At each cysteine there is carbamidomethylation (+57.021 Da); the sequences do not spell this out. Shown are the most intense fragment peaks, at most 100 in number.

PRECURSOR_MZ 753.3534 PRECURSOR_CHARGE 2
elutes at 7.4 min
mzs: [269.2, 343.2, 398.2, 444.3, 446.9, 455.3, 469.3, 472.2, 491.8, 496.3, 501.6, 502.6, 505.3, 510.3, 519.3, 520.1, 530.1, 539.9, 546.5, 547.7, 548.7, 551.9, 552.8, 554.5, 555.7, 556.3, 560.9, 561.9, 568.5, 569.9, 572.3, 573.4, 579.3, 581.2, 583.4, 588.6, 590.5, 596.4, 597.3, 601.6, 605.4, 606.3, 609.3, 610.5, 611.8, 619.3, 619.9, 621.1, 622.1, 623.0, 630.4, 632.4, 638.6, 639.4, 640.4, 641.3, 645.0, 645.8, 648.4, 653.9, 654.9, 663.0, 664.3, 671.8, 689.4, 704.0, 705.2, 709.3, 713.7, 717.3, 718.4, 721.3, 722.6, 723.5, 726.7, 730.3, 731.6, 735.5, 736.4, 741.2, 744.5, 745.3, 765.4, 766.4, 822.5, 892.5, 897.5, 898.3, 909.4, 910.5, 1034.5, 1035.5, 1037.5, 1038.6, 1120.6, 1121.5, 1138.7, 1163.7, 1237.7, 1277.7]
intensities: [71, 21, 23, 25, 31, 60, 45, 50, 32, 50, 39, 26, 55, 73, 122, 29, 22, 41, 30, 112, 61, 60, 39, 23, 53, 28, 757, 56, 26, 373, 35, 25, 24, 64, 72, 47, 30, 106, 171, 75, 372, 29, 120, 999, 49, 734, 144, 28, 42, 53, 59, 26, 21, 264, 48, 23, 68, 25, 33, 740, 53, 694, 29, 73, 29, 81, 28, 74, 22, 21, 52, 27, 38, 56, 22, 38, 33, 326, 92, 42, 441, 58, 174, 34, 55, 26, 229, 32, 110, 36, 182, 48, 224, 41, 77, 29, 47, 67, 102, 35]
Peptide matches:
1) VENEHRGSQTVSY | 99%
Modified residues: none; Formula: C62H96N20O24; Mass error: +1.1 ppm; Cleavages seen: 12 of 12; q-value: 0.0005; Source protein: IgGFc-binding protein (FCGBP, Q9Y6R7); Location: 907-919; Precursor neutral mass: 1504.692 Da
Ion assignments: 619.3: b(11) 2+ | 663.0: b(12) 2+ | 744.5: p-H2O 2+ | 569.9: b(10) 2+ | 639.4: y(11) 2+ | 897.5: y(8) | 1037.5: b(9) | 1034.5: y(9) | 765.4: b(6) | 597.3: y(5) | 519.3: b(9) 2+ | 609.3: b(5) | 909.4: b(8) | 1237.7: b(11) | 704.0: y(12) 2+ | 1120.6: b(10)-H2O | 269.2: y(2) | 1163.7: y(10) | 581.2: a(5) | 723.5: y(7)-H2O | 822.5: b(7) | 472.2: b(4) | 1035.5: y(9) M+1 | 1138.7: b(10) | 469.3: y(4) | 1038.6: b(9) M+1 | 910.5: b(8) M+1 | 1277.7: y(11) | 766.4: b(6) M+1 | 898.3: y(8) M+1 | 444.3: a(4) | 579.3: y(5)-H2O | 343.2: b(3)

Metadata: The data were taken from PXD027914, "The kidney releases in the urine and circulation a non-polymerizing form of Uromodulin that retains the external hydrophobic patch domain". Organism(s): Homo sapiens. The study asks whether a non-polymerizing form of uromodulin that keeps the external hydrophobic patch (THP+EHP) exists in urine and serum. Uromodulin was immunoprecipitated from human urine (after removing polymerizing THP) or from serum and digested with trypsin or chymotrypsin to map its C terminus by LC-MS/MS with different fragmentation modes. Sample details: method: Orbitrap Fusion Lumos, chymotrypsin digest, CID. Proteolysis: chymotrypsin. Fragment ions were generated by CID. Fragment masses are of low resolution, good to about 0.5 m/z.